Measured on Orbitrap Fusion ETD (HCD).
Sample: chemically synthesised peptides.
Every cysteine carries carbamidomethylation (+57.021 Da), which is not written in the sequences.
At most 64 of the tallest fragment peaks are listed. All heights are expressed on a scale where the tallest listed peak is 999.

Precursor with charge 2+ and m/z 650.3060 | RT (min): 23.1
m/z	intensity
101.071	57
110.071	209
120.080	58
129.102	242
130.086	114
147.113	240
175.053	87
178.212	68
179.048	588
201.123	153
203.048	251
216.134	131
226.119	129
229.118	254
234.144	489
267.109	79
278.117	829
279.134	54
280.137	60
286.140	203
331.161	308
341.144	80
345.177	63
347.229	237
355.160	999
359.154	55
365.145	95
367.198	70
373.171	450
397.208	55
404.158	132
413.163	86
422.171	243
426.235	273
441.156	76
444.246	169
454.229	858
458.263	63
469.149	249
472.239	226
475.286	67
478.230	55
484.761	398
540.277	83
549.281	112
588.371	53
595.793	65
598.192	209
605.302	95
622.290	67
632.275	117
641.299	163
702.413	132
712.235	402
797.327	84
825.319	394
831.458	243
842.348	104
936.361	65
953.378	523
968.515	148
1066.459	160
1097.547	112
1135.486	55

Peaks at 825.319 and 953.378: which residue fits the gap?
Here the gap is 128.059, a match for glutamine (Q) with its residue mass of 128.059.

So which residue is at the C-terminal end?
Lysine, i.e. K.

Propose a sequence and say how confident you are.
[+42.0106]-CEHENLQLSK
How sure: very likely

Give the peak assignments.
| m/z | ion |
|---|---|
| 147.113 | y1 |
| 234.144 | y2 |
| 347.229 | y3 |
| 475.286 | y4 |
| 588.371 | y5 |
| 702.413 | y6 |
| 831.458 | y7 |
| 968.515 | y8 |
| 484.761 | y8 2+ |
| 1097.547 | y9 |
| 549.281 | y9 2+ |
| 203.048 | b1 |
| 469.149 | b3 |
| 598.192 | b4 |
| 712.235 | b5 |
| 825.319 | b6 |
| 413.163 | b6 2+ |
| 953.378 | b7 |
| 1066.459 | b8 |
| 129.102 | y1-H2O |
| 130.086 | y1-NH3 |
| 216.134 | y2-H2O |
| 458.263 | y4-NH3 |
| 540.277 | y9-H2O 2+ |
| 404.158 | b6-H2O 2+ |
| 1135.486 | b9-H2O |
| 175.053 | a1 |
| 441.156 | a3 |
| 797.327 | a6 |
| 641.299 | p-H2O 2+ |
| 201.123 | int LS |
| 267.109 | int EH |
| 101.071 | Imm-Q |
| 110.071 | Imm-H |

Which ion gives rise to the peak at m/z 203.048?
The ion b1 accounts for m/z 203.048: the first residue (C), charge 1+.

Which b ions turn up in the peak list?
b1, b3, b4, b5, b6, b7 and b8.

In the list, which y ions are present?
y1, y2, y3, y4, y5, y6, y7, y8 and y9.

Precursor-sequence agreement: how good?
By calculation the m/z is 650.3035, which means an error of +3.8 ppm.